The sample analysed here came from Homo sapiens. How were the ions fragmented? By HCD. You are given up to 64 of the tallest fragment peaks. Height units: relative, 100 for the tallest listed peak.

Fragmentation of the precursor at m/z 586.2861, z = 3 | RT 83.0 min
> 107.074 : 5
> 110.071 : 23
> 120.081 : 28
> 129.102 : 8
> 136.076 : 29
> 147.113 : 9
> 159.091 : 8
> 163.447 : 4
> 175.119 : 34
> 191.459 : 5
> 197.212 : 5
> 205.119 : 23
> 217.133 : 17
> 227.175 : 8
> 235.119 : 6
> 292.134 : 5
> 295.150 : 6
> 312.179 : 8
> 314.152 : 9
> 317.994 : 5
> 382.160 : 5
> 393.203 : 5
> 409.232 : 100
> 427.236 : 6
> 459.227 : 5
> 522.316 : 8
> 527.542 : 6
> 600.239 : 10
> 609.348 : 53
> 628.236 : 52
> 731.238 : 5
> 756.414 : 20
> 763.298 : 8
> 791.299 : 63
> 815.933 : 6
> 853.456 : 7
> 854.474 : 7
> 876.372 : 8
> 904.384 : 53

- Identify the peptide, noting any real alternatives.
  {"(pyro)-QDTYHYLPFSLPHR": "near certain"}

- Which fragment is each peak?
  175.119 -> y1, 312.179 -> y2, 409.232 -> y3, 205.119 -> y3 2+, 522.316 -> y4, 609.348 -> y5, 756.414 -> y6, 427.236 -> y7 2+, 628.236 -> b5, 791.299 -> b6, 904.384 -> b7, 295.150 -> y2-NH3, 600.239 -> a5, 235.119 -> internal PH, 110.071 -> imm. H, 120.081 -> imm. F, 136.076 -> imm. Y

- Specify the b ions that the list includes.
  b5, b6 and b7.

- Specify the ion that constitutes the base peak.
  The signal at m/z 409.232 is annotated y3: the last 3 residues (PHR), charge 1+.

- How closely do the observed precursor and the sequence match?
  Calculated m/z 586.2862 implies an error of -0.2 ppm.

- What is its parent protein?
  Clusterin (CLU, P10909), residues 201 to 214.